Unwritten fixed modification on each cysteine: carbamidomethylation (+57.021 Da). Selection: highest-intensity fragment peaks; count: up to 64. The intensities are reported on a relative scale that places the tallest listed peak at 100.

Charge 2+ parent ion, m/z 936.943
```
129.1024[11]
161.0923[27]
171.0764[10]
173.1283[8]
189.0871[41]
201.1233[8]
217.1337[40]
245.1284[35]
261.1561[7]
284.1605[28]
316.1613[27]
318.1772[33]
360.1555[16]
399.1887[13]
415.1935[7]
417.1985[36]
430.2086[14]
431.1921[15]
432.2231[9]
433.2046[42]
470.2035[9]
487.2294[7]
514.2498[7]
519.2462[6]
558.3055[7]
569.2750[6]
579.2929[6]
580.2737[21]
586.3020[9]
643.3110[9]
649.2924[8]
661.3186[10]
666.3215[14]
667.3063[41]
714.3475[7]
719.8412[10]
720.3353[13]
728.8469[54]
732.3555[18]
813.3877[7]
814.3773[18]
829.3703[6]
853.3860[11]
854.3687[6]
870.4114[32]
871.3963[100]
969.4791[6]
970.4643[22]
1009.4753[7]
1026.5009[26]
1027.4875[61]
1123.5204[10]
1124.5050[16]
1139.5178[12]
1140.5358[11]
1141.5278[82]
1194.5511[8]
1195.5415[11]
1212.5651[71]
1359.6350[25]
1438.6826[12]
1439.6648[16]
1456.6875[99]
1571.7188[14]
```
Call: TSLDPFANGVGFSFN(+0.98)GNK (0.95)
Mods: deamidation on N15; Molecular formula: C84H121N21O28; Matched intensity: 87%; Source protein: Uncharacterized protein (PBR_0146, D8DXW1); Taxon: Segatella baroniae; Measured neutral mass: 1871.871 Da; Residues whose order the peaks leave open: T1-S2, N17-K18
Ion assignments:
```
129.1024[11] "y1-H2O"
161.0923[27] "a2"
171.0764[10] "b2-H2O"
173.1283[8] "internal SL-CO"
189.0871[41] "b2"
201.1233[8] "internal SL"
217.1337[40] "internal PF-CO"
245.1284[35] "internal PF"
261.1561[7] "y2"
284.1605[28] "b3-H2O"
316.1613[27] "?"
318.1772[33] "y3"
360.1555[16] "internal DPF"
399.1887[13] "b4-H2O"
415.1935[7] "y4-H2O"
417.1985[36] "b4"
430.2086[14] "internal PFAN"
431.1921[15] "internal DPFA"
432.2231[9] "?"
433.2046[42] "y4"
470.2035[9] "?"
487.2294[7] "internal PFANG"
514.2498[7] "b5"
519.2462[6] "?"
558.3055[7] "?"
569.2750[6] "?"
579.2929[6] "?"
580.2737[21] "y5"
586.3020[9] "internal PFANGV"
643.3110[9] "b6-H2O"
649.2924[8] "y6-H2O"
661.3186[10] "b6"
666.3215[14] "?"
667.3063[41] "y6"
714.3475[7] "b7-H2O"
719.8412[10] "y14-H2O 2+"
720.3353[13] "y14-NH3 2+"
728.8469[54] "y14 2+"
732.3555[18] "b7"
813.3877[7] "?"
814.3773[18] "y7"
829.3703[6] "b8-NH3"
853.3860[11] "y8-H2O"
854.3687[6] "y8-NH3"
870.4114[32] "?"
871.3963[100] "y8"
969.4791[6] "?"
970.4643[22] "y9"
1009.4753[7] "y10-H2O"
1026.5009[26] "?"
1027.4875[61] "y10"
1123.5204[10] "y11-H2O"
1124.5050[16] "y11-NH3"
1139.5178[12] "?"
1140.5358[11] "?"
1141.5278[82] "y11"
1194.5511[8] "y12-H2O"
1195.5415[11] "y12-NH3"
1212.5651[71] "y12"
1359.6350[25] "y13"
1438.6826[12] "y14-H2O"
1439.6648[16] "y14-NH3"
1456.6875[99] "y14"
1571.7188[14] "y15"
```

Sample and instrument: organism=Segatella baroniae B14. Recorded for this sample: strain: B14; material: cells; medium: M2-B. The proteins underwent trypsin digestion. MS/MS on Q Exactive HF, fragmentation by HCD.